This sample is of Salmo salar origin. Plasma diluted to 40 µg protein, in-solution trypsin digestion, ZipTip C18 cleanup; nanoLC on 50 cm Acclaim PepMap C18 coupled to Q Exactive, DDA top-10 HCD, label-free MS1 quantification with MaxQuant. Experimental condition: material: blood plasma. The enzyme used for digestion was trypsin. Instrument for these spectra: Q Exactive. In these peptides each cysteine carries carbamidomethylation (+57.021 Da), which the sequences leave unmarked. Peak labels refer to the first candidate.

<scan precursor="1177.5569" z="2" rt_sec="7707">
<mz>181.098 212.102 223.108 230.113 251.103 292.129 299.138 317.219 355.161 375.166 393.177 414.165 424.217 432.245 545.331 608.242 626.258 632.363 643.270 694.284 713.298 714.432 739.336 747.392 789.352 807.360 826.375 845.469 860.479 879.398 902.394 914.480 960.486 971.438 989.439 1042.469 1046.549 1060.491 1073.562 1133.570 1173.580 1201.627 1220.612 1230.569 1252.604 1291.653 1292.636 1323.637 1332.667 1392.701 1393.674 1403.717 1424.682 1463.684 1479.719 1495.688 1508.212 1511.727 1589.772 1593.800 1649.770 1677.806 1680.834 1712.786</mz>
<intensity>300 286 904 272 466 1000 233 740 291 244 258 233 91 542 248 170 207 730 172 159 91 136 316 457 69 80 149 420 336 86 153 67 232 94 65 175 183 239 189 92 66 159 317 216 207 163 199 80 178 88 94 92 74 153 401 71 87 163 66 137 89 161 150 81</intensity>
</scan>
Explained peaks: no assignments
ID: unidentified
Precursor neutral mass: 2353.099 Da